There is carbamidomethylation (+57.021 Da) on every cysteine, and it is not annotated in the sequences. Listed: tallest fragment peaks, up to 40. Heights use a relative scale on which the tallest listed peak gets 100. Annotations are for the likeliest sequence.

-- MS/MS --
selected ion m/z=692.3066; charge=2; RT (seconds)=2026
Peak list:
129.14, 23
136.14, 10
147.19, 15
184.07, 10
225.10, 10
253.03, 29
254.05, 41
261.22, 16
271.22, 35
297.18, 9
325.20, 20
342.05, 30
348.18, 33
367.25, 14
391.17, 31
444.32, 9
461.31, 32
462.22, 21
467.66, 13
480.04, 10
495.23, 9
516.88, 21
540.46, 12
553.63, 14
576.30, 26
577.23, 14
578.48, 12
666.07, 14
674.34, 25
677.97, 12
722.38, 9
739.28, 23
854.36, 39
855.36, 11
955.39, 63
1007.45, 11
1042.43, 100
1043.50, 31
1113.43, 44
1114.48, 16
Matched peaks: 129.14 -> a1 or y1-H2O, 136.14 -> imm. Y, 147.19 -> y1, 253.03 -> b2-H2O, 254.05 -> b2-NH3, 261.22 -> y2, 271.22 -> b2, 325.20 -> b3-NH3, 342.05 -> b3, 348.18 -> y3, 444.32 -> y4-NH3, 461.31 -> y4, 576.30 -> y5, 722.38 -> y6-NH3, 739.28 -> y6, 854.36 -> y7, 855.36 -> y7 isotope, 955.39 -> y8, 1042.43 -> y9, 1043.50 -> y9 isotope, 1113.43 -> y10, 1114.48 -> y10 isotope
Candidates, best first:
- [Acetyl]-NNASTDYDLSNK - 65%

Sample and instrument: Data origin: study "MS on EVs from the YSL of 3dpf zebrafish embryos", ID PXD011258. Organism: Danio rerio. Recorded for this sample: material: extracellular vesicles. Digest: trypsin. Run on LTQ Orbitrap, fragmented with HCD. Fragment m/z values are accurate only to about 0.5.